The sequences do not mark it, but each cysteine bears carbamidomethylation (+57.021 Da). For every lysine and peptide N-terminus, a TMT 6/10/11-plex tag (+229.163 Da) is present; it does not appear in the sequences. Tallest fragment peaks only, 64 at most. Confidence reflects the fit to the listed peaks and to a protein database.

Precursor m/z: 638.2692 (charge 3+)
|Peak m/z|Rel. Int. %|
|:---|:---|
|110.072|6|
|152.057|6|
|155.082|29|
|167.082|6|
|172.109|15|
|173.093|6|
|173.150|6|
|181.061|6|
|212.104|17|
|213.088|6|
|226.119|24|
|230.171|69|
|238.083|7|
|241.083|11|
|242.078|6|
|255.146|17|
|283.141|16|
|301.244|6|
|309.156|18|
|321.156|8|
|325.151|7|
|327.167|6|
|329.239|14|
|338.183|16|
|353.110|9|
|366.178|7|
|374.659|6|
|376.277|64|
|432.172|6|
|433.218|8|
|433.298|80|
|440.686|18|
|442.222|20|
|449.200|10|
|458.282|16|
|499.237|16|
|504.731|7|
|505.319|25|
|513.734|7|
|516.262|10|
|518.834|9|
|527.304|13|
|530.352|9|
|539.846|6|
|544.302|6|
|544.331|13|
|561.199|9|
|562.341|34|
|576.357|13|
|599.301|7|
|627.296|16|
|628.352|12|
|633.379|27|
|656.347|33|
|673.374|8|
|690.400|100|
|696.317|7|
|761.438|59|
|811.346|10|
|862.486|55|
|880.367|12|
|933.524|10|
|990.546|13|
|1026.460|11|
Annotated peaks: 376.277 y1 | 433.298 y2 | 562.341 y3 | 329.239 b1 | 458.282 b2 | 544.331 y3-H2O | 673.374 y4-H2O | 527.304 b3-H3PO4 | 656.347 b4-H3PO4 | 301.244 a1 | 230.171 whole tag
Possible peptides:
#1 VES[Phospho]EES[Phospho]GDEEGK, confident
Mods: phosphorylation on S3 and phosphorylation on S6; Monoisotopic mass: 1911.7794 Da; Mass error: +3.3 ppm; Matched intensity: 31%; Source protein: Protein phosphatase 1 regulatory subunit 7 (Ppp1r7, Q3UM45); Location: 22-33; Protein's organism: Mus musculus; Precursor neutral mass: 1911.786 Da; Order taken from the database: S3-E9

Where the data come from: The origin of the sample is Mus musculus. Sample details: strain: C57BL/6J; material: pancreatic islets.